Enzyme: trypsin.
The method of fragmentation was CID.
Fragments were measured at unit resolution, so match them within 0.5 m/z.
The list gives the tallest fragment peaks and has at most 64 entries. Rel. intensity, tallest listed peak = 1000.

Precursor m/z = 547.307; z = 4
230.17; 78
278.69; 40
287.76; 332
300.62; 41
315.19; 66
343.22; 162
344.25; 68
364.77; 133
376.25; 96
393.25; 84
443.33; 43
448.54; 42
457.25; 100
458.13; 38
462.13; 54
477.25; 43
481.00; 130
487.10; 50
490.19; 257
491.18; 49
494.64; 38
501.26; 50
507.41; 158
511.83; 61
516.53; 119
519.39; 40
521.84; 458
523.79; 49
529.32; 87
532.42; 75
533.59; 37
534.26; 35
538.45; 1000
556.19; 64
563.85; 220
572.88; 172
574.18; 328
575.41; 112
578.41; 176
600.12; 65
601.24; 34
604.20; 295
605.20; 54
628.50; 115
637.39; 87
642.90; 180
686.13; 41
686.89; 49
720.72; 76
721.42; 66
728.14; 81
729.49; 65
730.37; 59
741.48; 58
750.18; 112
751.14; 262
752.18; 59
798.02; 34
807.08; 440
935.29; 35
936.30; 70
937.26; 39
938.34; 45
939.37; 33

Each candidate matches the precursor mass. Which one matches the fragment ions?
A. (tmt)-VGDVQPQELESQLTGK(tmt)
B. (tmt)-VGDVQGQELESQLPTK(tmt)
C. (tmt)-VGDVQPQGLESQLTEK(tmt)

B, peptide (tmt)-VGDVQGQELESQLPTK(tmt). The counts of b and y ions that match are 6 for A, 12 for B and 6 for C.

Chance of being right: 99%
Interpreted peaks: 287.76 -> y3^2, 364.77 -> b5^2, 376.25 -> y1, 393.25 -> b6^2, 477.25 -> y2, 501.26 -> b3, 516.53 -> y7^2, 521.84 -> b8^2, 563.85 -> y8-H2O^2, 572.88 -> y8^2, 574.18 -> y3, 578.41 -> b9^2, 628.50 -> y9-H2O^2, 637.39 -> y9^2, 642.90 -> b10^2, 750.18 -> b12^2, 807.08 -> b13^2